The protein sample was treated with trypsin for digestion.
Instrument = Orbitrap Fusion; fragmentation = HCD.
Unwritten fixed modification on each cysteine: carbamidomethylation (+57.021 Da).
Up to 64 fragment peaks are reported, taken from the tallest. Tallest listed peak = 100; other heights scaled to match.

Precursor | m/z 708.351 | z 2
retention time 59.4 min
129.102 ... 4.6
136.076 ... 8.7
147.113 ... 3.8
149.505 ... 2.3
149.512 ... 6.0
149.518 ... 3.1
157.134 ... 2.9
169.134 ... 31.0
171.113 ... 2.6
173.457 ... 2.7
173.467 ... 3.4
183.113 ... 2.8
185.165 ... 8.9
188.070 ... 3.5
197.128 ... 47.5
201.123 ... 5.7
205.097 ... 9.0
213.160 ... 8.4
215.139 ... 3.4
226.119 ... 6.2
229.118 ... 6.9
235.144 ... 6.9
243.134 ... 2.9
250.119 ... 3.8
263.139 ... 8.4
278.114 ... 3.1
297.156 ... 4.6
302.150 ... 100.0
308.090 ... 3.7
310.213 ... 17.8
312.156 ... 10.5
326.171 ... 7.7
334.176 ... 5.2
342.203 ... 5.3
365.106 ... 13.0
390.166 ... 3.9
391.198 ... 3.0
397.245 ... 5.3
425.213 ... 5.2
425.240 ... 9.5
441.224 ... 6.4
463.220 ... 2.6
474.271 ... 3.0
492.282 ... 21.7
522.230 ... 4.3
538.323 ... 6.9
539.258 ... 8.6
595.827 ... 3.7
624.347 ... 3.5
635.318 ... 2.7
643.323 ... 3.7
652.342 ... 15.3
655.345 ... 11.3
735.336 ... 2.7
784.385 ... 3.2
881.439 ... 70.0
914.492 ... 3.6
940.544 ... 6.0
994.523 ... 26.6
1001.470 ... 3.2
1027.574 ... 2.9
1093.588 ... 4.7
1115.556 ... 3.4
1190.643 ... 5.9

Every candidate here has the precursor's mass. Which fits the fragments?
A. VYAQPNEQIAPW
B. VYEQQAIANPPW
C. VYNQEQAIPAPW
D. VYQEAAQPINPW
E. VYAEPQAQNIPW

Result: E, VYAEPQAQNIPW.

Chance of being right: 99%
Marked peaks:
302.150: y2
652.342: int PQAQNI
205.097: y1
136.076: imm Y
539.258: int PQAQN
263.139: b2
235.144: a2
334.176: b3
425.213: int PQAQ
297.156: int PQA
1001.470: b9
463.220: b4